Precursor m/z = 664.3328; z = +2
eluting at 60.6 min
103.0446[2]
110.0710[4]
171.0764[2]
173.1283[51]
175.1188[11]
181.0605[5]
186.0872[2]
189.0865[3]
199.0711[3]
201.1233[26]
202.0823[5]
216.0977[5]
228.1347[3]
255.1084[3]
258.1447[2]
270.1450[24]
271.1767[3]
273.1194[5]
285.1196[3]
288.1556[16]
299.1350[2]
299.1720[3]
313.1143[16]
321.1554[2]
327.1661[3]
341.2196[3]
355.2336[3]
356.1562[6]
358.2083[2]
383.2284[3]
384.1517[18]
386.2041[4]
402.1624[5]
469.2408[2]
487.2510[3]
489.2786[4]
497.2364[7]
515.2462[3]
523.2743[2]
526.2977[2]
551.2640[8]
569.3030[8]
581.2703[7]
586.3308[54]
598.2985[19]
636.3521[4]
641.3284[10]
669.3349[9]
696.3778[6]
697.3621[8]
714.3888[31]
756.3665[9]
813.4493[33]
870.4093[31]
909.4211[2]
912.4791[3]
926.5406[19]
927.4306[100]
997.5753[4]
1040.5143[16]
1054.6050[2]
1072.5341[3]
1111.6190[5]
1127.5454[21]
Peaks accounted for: y1 at 175.1188; y4 at 598.2985; y5 at 669.3349; y6 at 756.3665; y8 at 870.4093; y9 at 927.4306; y10 at 1040.5143; y11 at 1127.5454; b2 at 201.1233; b3 at 288.1556; y2-NH3 at 321.1554; y4-NH3 at 581.2703; y9-H2O at 909.4211; b3-H2O at 270.1450; b4-H2O at 383.2284; b8-H2O at 641.3284; a2 at 173.1283; int. GGS at 202.0823; int. GSA at 216.0977; int. LGG at 228.1347; int. SLG at 258.1447; int. GGSA at 273.1194
What it could be:
1. SLSLGGGSAPYYR | high, 99%
PTMs: none
Elemental formula: C59H90N16O19
Calculated mass: 1326.6568 Da
Bond coverage: 8 of 12
Specificity: one end was not made by the enzyme
Stretches of unproven order: S1-L2, P10-Y12

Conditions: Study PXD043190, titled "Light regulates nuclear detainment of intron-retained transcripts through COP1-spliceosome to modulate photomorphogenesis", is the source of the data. Organism: Arabidopsis thaliana. The proteins underwent trypsin digestion. Instrument: Orbitrap Fusion (fragmentation by HCD).